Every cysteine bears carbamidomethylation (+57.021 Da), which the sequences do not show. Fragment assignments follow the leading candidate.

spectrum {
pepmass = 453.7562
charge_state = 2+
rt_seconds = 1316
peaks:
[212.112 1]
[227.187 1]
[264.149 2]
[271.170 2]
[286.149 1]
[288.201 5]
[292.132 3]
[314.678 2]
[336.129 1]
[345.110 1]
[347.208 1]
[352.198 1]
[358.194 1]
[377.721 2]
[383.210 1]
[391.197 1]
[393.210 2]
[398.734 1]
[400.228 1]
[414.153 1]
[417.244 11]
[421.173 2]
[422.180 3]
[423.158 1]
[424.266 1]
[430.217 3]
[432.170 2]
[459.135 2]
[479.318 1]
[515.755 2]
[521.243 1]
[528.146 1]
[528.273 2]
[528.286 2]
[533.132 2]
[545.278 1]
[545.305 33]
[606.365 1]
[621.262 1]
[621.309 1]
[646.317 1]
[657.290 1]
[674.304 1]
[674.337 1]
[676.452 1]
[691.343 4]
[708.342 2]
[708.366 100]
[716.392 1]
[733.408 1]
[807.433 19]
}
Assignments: 288.201 = y2+, 417.244 = y3+, 545.305 = y4+, 708.366 = y5+, 807.433 = y6+, 528.273 = y4-NH3+, 264.149 = y4-H2O++, 691.343 = y5-NH3+, 391.197 = VYQ internal, 421.173 = YQE internal
Putative peptide: VVYQEIR
Certainty: almost certain
PTMs: none
Share of listed intensity explained: 75%
Backbone bonds with an ion: 5 of 6
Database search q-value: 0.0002
Source protein: TonB-dependent receptor (CCNA_03574, A0A0H3CDQ6)
Precursor neutral mass: 905.498 Da
Order taken from the database: I6-R7

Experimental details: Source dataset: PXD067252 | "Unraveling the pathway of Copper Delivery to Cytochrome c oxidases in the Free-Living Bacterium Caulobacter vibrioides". Biological source: Caulobacter vibrioides NA1000. Experimental condition: strain: NA1000; material: whole cells. The protein sample was treated with trypsin for digestion. Acquired on timsTOF Pro.